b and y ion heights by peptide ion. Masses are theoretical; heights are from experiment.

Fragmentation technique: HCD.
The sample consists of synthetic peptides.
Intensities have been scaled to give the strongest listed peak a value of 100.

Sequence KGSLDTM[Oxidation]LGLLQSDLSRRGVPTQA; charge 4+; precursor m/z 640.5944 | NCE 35
186.124 ... 3 = b2, 218.114 ... 6 = y2, 273.156 ... 2 = b3, 301.661 ... 3 = b6++, 375.179 ... 18 = b7++
386.240 ... 7 = b4, 416.214 ... 13 = y4, 431.721 ... 5 = b8++, 460.231 ... 10 = b9++, 472.251 ... 2 = y13+++
501.267 ... 18 = b5, 516.773 ... 2 = b10++, 542.815 ... 22 = y10++, 600.328 ... 5 = y11++, 602.314 ... 31 = b6
611.324 ... 2 = b17+++, 643.844 ... 27 = y12++, 663.358 ... 4 = b18+++, 682.365 ... 2 = b19+++, 707.873 ... 69 = y13++
715.388 ... 4 = b20+++, 728.405 ... 2 = y7, 749.350 ... 51 = b7, 764.416 ... 100 = y14++, 781.421 ... 11 = b22+++
820.958 ... 45 = y15++, 824.108 ... 4 = b23+++, 849.468 ... 96 = y16++, 862.434 ... 4 = b8, 906.010 ... 36 = y17++
919.455 ... 22 = b9, 1032.539 ... 10 = b10

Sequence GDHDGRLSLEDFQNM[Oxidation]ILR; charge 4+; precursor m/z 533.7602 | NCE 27
175.119 ... 13 = y1, 288.203 ... 24 = y2, 331.686 ... 7 = y5++, 395.716 ... 3 = y6++, 401.287 ... 30 = y3
476.236 ... 9 = b9++, 540.757 ... 17 = b10++, 548.323 ... 14 = y4, 577.918 ... 11 = b15+++, 598.271 ... 100 = b11++
662.365 ... 38 = y5, 671.805 ... 30 = b12++, 735.834 ... 15 = b13++, 792.856 ... 8 = b14++, 1195.534 ... 4 = b11

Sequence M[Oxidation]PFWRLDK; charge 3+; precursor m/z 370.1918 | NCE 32
147.113 ... 81 = y1, 262.140 ... 25 = y2, 266.166 ... 12 = y4++, 359.206 ... 100 = y5++, 375.224 ... 18 = y3
432.740 ... 30 = y6++, 481.266 ... 18 = y7++, 531.325 ... 21 = y4, 717.404 ... 72 = y5, 864.473 ... 63 = y6

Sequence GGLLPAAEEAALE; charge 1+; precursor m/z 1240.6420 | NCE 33
148.060 ... 3 = y1, 228.134 ... 100 = b3, 261.145 ... 9 = y2, 332.182 ... 3 = y3, 341.218 ... 23 = b4
403.219 ... 3 = y4, 438.271 ... 14 = b5, 509.308 ... 14 = b6, 532.261 ... 2 = y5, 580.345 ... 25 = b7
661.304 ... 1 = y6, 709.388 ... 12 = b8, 838.430 ... 12 = b9, 900.431 ... 14 = y9, 909.468 ... 13 = b10
980.505 ... 12 = b11, 1093.589 ... 1 = b12

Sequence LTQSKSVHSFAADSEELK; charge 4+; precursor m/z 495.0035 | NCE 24
147.113 ... 12 = y1, 215.139 ... 15 = b2, 260.197 ... 16 = y2, 303.161 ... 20 = y5++, 323.510 ... 1 = b9+++
343.198 ... 1 = b3, 360.674 ... 11 = y6++, 372.533 ... 13 = b10+++, 389.239 ... 25 = y3, 396.212 ... 13 = b11+++
419.891 ... 3 = b12+++, 430.230 ... 1 = b4, 441.246 ... 5 = b8++, 458.233 ... 20 = b13+++, 484.762 ... 9 = b9++
487.244 ... 7 = b14+++, 505.245 ... 1 = y9++, 518.282 ... 34 = y4, 558.296 ... 16 = b10++, 588.292 ... 7 = y16+++
593.814 ... 100 = b11++, 605.314 ... 65 = y5, 610.967 ... 1 = b17+++, 617.291 ... 1 = y11++, 621.974 ... 49 = y17+++
629.333 ... 47 = b12++, 686.846 ... 60 = b13++, 710.341 ... 2 = y13++, 720.341 ... 49 = y6, 730.362 ... 11 = b14++
791.378 ... 11 = y7, 794.884 ... 5 = b15++, 817.905 ... 2 = y15++, 859.405 ... 3 = b16++, 862.415 ... 8 = y8
881.484 ... 3 = b8

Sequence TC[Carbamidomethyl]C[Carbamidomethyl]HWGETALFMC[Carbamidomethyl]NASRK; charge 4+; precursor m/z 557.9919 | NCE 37
147.113 ... 17 = y1, 262.086 ... 9 = b2, 303.214 ... 4 = y2, 368.182 ... 12 = y6++, 390.246 ... 17 = y3
433.702 ... 16 = y7++, 461.283 ... 24 = y4, 466.163 ... 11 = b7++, 507.236 ... 19 = y8++, 552.205 ... 8 = b9++
559.175 ... 10 = b4, 563.778 ... 9 = y9++, 575.326 ... 51 = y5, 599.297 ... 7 = y10++, 608.747 ... 5 = b10++
735.357 ... 100 = y6, 745.254 ... 7 = b5, 802.276 ... 5 = b6, 866.397 ... 62 = y7, 931.319 ... 13 = b7
1013.466 ... 41 = y8, 1103.403 ... 19 = b9, 1126.550 ... 6 = y9, 1216.487 ... 13 = b10

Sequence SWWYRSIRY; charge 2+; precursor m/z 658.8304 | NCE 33
182.081 ... 11 = y1, 274.119 ... 100 = b2, 338.182 ... 9 = y2, 347.703 ... 5 = y5++, 429.235 ... 5 = y6++
451.266 ... 8 = y3, 460.198 ... 17 = b3, 522.275 ... 12 = y7++, 538.298 ... 31 = y4, 568.293 ... 62 = b8++
615.314 ... 7 = y8++, 779.362 ... 14 = b5, 857.463 ... 6 = y6, 866.394 ... 11 = b6, 979.478 ... 20 = b7
1043.542 ... 7 = y7

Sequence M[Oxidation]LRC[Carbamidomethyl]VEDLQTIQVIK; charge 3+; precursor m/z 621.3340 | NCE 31
147.113 ... 38 = y1, 260.197 ... 17 = y2, 289.133 ... 4 = b4++, 338.667 ... 5 = b5++, 359.265 ... 15 = y3
403.188 ... 11 = b6++, 417.228 ... 4 = b3, 460.702 ... 44 = b7++, 487.324 ... 22 = y4, 517.244 ... 5 = b8++
577.258 ... 4 = b4, 581.273 ... 4 = b9++, 600.408 ... 23 = y5, 631.797 ... 7 = b10++, 676.327 ... 25 = b5
701.456 ... 67 = y6, 805.370 ... 22 = b6, 829.514 ... 35 = y7, 920.396 ... 100 = b7, 1033.480 ... 26 = b8
1057.625 ... 6 = y9

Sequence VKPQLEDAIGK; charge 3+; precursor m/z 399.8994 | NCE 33
147.113 ... 29 = y1, 159.113 ... 4 = y3++, 204.134 ... 100 = y2, 227.145 ... 2 = b4++, 228.171 ... 13 = b2
252.145 ... 1 = y5++, 283.687 ... 2 = b5++, 317.218 ... 34 = y3, 325.223 ... 1 = b3, 373.208 ... 2 = y7++
388.255 ... 26 = y4, 453.282 ... 7 = b4, 485.764 ... 20 = y9++, 503.282 ... 45 = y5, 549.811 ... 33 = y10++
566.366 ... 3 = b5, 632.325 ... 24 = y6, 745.409 ... 15 = y7, 810.436 ... 3 = b7, 873.468 ... 5 = y8
970.520 ... 5 = y9

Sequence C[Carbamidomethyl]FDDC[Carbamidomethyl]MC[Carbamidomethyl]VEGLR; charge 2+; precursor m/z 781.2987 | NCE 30
175.119 ... 22 = y1, 288.203 ... 2 = y2, 308.106 ... 25 = b2, 345.224 ... 46 = y3, 423.133 ... 21 = b3
474.267 ... 37 = y4, 538.160 ... 14 = b4, 573.336 ... 23 = y5, 698.191 ... 3 = b5, 733.366 ... 57 = y6
829.231 ... 2 = b6, 864.407 ... 45 = y7, 1024.437 ... 52 = y8, 1139.464 ... 49 = y9, 1254.491 ... 100 = y10
1401.560 ... 8 = y11

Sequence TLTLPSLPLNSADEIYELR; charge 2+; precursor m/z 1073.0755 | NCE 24
175.119 ... 4 = y1, 215.139 ... 12 = b2, 288.203 ... 4 = y2, 316.187 ... 35 = b3, 417.246 ... 3 = y3
429.271 ... 13 = b4, 526.324 ... 1 = b5, 580.309 ... 7 = y4, 613.356 ... 7 = b6, 693.393 ... 3 = y5
710.359 ... 8 = y12++, 726.440 ... 13 = b7, 766.901 ... 4 = y13++, 822.436 ... 5 = y6, 858.944 ... 99 = y15++
915.486 ... 19 = y16++, 936.576 ... 1 = b9, 937.463 ... 3 = y7, 966.010 ... 5 = y17++, 1008.500 ... 3 = y8
1050.619 ... 1 = b10, 1095.532 ... 7 = y9, 1208.688 ... 1 = b12, 1209.575 ... 5 = y10, 1322.659 ... 2 = y11
1419.711 ... 100 = y12, 1532.796 ... 5 = y13, 1565.842 ... 1 = b15, 1619.828 ... 4 = y14, 1716.880 ... 62 = y15
1829.964 ... 1 = y16, 1931.012 ... 1 = y17